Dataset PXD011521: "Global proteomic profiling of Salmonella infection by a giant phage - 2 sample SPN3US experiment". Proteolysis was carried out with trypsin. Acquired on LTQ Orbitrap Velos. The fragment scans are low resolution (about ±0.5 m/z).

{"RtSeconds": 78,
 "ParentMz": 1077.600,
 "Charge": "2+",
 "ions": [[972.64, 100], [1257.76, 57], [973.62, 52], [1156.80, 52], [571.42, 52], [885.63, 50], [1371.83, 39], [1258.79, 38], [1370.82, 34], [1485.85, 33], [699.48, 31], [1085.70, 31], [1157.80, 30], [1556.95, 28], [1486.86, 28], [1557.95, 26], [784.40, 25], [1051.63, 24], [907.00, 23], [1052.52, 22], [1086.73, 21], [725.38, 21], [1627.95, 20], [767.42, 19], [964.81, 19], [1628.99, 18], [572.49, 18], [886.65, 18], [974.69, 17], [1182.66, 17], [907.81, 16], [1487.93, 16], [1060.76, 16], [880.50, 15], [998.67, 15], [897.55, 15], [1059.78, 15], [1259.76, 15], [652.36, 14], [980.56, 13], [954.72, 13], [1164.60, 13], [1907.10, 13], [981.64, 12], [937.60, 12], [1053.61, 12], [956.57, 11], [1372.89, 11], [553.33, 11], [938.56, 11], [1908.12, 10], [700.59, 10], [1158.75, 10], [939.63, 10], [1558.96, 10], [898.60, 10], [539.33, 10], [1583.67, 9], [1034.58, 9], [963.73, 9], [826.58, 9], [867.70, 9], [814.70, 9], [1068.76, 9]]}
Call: LLDNAAADLTAISGQ[Deamidated]KPLITK, probability 95%
Modified residues: deamidation on Q15
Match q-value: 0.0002
Measured neutral mass: 2153.185 Da
Marked peaks: 553.33 [y5-H2O], 571.42 [y5], 572.49 [y5 iso1], 652.36 [b7-NH3], 699.48 [y6], 700.59 [y6 iso1], 767.42 [b8-NH3], 784.40 [b8], 814.70 [y16++], 880.50 [b9-NH3], 885.63 [y8], 886.65 [y8 iso1], 897.55 [b9], 898.60 [b9 iso1], 907.00 [y18++], 964.81 [y19++], 972.64 [y9], 973.62 [y9 iso1], 980.56 [b10-H2O], 998.67 [b10], 1051.63 [b11-H2O], 1068.76 [precursor-H2O++], 1085.70 [y10], 1086.73 [y10 iso1], 1156.80 [y11], 1157.80 [y11 iso1], 1164.60 [b12-H2O], 1182.66 [b12], 1257.76 [y12], 1258.79 [y12 iso1], 1370.82 [y13], 1485.85 [y14], 1486.86 [y14 iso1], 1556.95 [y15], 1557.95 [y15 iso1], 1627.95 [y16], 1628.99 [y16 iso1], 1907.10 [b19], 1908.12 [b19 iso1]